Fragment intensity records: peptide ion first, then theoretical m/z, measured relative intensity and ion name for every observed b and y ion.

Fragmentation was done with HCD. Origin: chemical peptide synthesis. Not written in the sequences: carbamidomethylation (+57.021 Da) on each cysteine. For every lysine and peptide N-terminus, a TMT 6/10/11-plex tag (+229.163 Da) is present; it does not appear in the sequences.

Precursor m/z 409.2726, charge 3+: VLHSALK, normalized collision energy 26
245.184 6 y2^2
290.194 100 b3^2
324.218 3 y4^2
329.239 12 b1
333.710 89 b4^2
369.229 44 b5^2
376.276 77 y1
392.748 6 y5^2
425.771 9 b6^2
442.323 95 b2
489.360 92 y2
560.397 56 y3
579.382 22 b3
647.429 53 y4
666.414 1 b4
737.451 2 b5

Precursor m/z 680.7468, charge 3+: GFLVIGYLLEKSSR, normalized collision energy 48
175.119 30 y1
262.151 7 y2
287.192 31 b1
349.183 8 y3
353.724 9 y4^2
418.245 1 y5^2
434.260 82 b2
474.787 2 y6^2
531.329 2 y7^2
547.344 100 b3
641.372 4 y9^2
646.413 75 b4
697.914 4 y10^2
706.441 8 y4
747.448 1 y11^2
759.497 13 b5
816.518 31 b6
835.484 5 y5
933.561 3 b13^2
948.568 7 y6
979.581 7 b7
1061.652 5 y7
1092.666 2 b8
1224.715 2 y8
1281.736 9 y9
1334.792 1 b10
1394.820 6 y10
1493.889 2 y11

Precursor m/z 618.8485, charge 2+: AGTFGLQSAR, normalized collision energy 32
175.119 100 y1
301.207 50 b1
459.276 25 b3
606.345 25 b4
631.352 25 y6
663.366 100 b5
776.450 100 b6
778.421 25 y7
904.509 50 b7
936.490 75 y9
991.541 25 b8
1062.578 50 b9

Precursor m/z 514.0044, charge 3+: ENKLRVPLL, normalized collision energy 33
132.102 33 y1
245.186 11 y2
342.239 70 y3
359.213 26 b1
415.760 100 b3^2
441.307 11 y4
472.302 26 b4^2
473.256 7 b2
534.379 19 y7^2
550.353 48 b5^2
597.408 4 y5
599.887 15 b6^2
704.956 30 b8^2
710.492 7 y6

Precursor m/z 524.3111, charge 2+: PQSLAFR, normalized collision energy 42
175.119 100 y1
322.187 9 y2
393.224 10 y3
455.282 24 b2
506.309 6 y4
542.314 62 b3
593.341 12 y5
655.398 46 b4
721.399 6 y6
726.435 35 b5

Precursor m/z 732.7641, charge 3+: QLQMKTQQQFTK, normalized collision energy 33
358.229 74 b1
376.276 100 y1
471.313 32 b2
477.323 52 y2
544.339 48 b5^2
594.862 26 b6^2
599.371 28 b3
624.392 60 y3
658.892 52 b7^2
722.921 62 b8^2
730.412 18 b4
733.940 26 y8^2
752.450 46 y4
786.950 36 b9^2
799.460 30 y9^2
860.484 22 b10^2
863.490 34 y10^2
880.509 38 y5
911.008 60 b11^2
920.032 52 y11^2
1109.615 24 y7

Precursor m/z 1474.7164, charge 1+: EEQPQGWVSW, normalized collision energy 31
292.129 3 y2
359.213 18 b1
488.255 42 b2
616.314 100 b3
713.367 9 b4
841.425 45 b5
859.410 26 y7
898.447 47 b6
1084.526 76 b7
1183.594 60 b8
1270.627 23 b9

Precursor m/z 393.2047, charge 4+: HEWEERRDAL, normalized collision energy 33
132.102 11 y1
184.118 54 b1^2
203.139 3 y2
248.639 9 b2^2
315.688 16 y5^2
341.679 9 b3^2
367.229 100 b1
380.209 40 y6^2
406.200 9 b4^2
418.218 1 b7^3
444.730 51 y7^2
456.560 6 b8^3
470.722 1 b5^2
474.267 3 y4
480.239 3 b9^3
496.272 33 b2
537.770 75 y8^2
602.291 41 y9^2
682.351 4 b3
811.394 2 b4

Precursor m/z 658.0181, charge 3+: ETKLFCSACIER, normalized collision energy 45
175.119 100 y1
304.162 11 y2
359.213 34 b1
409.263 31 b3^2
417.246 7 y3
460.260 12 b2
465.805 38 b4^2
539.339 29 b5^2
577.276 7 y4
619.354 29 b6^2
648.313 10 y5
662.870 27 b7^2
698.389 9 b8^2
735.345 18 y6
807.421 5 y11^2
817.518 5 b3
895.376 18 y7
1042.444 23 y8
1077.671 3 b5
1155.529 15 y9

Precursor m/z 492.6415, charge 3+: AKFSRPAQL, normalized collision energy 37
132.102 40 y1
260.160 20 y2
301.207 30 b1
329.736 55 b2^2
403.270 100 b3^2
428.250 40 y4
446.786 80 b4^2
524.837 35 b5^2
584.352 10 y5
588.359 45 y8^2
608.882 30 b7^2
671.383 15 y6
672.911 15 b8^2
818.452 25 y7